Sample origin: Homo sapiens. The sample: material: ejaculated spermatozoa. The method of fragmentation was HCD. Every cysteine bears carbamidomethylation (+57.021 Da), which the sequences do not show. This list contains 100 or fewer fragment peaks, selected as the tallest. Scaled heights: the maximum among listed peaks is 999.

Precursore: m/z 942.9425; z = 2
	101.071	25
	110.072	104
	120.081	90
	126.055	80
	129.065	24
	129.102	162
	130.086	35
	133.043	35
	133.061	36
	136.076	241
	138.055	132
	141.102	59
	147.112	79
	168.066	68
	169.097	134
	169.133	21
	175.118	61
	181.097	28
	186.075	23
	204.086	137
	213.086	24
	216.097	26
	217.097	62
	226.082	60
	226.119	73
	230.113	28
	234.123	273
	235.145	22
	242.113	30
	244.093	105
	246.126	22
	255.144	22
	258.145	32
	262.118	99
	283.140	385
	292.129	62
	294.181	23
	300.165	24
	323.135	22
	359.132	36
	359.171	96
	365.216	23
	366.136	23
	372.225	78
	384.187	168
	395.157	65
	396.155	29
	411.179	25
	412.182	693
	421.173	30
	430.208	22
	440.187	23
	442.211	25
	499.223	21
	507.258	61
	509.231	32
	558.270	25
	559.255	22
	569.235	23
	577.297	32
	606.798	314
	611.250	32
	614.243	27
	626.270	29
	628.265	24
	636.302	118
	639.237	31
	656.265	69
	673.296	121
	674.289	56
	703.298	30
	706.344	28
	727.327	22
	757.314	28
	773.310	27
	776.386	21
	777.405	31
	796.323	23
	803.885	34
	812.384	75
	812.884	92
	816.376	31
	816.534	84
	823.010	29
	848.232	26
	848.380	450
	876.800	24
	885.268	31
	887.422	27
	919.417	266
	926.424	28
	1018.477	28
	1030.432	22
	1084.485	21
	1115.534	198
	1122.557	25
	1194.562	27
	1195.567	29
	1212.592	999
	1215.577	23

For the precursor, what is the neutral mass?
Taking the proton mass 1.00728 off the m/z and then multiplying by 2 gives 1883.870 Da.

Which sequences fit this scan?
NFPANEPPVAPDESCLK
Confidence: near certain
Next best: none in contention

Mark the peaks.
y11: 1212.592
int PANE: 412.182
y7: 848.380
int PAN: 283.140
y11^2+: 606.798
a2: 234.123
y8: 919.417
y10: 1115.534
y1-18: 129.102
int PA: 169.097
b6: 673.296
y5: 636.302
int NE: 244.093
b2: 262.118
b3: 359.171
y15^2+ 13C: 812.884
Imm-F: 120.081
y1: 147.112
y15^2+: 812.384
b6-17: 656.265
y4: 507.258
int NE-18: 226.082
int PA-28: 141.102
Imm-C(cam): 133.043
y1-17: 130.086
int PPVAPD: 577.297
int PANEP: 509.231
y11-17: 1195.567
y9: 1018.477
int NE-28: 216.097
y10^2+: 558.270
int PD: 213.086
int PPVA: 365.216
int PPV: 294.181
b4: 430.208

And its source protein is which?
A-kinase anchor protein 3 (AKAP3, O75969), residues 558 to 574.

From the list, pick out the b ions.
b2, b3, b4 and b6.

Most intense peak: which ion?
The ion at m/z 1212.592 is y11, corresponding to the last 11 residues (PPVAPDESCLK), charge 1+.

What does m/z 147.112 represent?
m/z 147.112 is assigned as y1, that is, the last residue (K), charge 1+.